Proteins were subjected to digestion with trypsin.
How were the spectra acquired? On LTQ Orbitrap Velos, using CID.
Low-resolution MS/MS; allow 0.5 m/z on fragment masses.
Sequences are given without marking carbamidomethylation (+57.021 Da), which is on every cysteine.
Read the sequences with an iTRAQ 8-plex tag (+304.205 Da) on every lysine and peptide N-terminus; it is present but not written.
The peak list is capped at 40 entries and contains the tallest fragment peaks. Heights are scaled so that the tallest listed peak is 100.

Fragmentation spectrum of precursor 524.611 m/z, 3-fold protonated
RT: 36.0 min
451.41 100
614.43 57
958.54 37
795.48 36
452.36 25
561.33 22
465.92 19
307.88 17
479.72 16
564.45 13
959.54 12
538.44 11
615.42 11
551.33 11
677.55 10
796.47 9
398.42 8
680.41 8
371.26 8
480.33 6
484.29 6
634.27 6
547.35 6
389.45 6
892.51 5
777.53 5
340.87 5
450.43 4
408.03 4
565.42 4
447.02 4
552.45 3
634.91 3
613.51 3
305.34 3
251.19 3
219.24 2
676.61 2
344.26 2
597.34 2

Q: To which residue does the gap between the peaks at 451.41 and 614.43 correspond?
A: A residue mass of 163.06, that of tyrosine (Y), matches the observed gap of 163.02.

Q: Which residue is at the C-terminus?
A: Lysine, K.

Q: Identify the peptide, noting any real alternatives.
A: M(ox)VEDYYK
How sure: 98%
Competing matches: none in contention

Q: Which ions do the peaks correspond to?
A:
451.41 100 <y1>
614.43 57 <y2>
958.54 37 <b5>
795.48 36 <b4>
452.36 25 <?>
561.33 22 <?>
465.92 19 <?>
307.88 17 <y2 2+>
479.72 16 <b5 2+>
564.45 13 <?>
959.54 12 <b5 M+1>
538.44 11 <?>
615.42 11 <y2 M+1>
551.33 11 <b2>
677.55 10 <?>
796.47 9 <b4 M+1>
398.42 8 <b4 2+>
680.41 8 <b3>
371.26 8 <?>
480.33 6 <?>
484.29 6 <?>
634.27 6 <?>
547.35 6 <?>
389.45 6 <?>
892.51 5 <y4>
777.53 5 <y3>
340.87 5 <?>
450.43 4 <?>
408.03 4 <?>
565.42 4 <?>
447.02 4 <y4 2+>
552.45 3 <b2 M+1>
634.91 3 <?>
613.51 3 <?>
305.34 3 <?>
251.19 3 <?>
219.24 2 <?>
676.61 2 <?>
344.26 2 <?>
597.34 2 <y2-NH3>

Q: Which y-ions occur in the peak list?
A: y1, y2, y3 and y4.

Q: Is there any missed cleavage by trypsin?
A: Zero.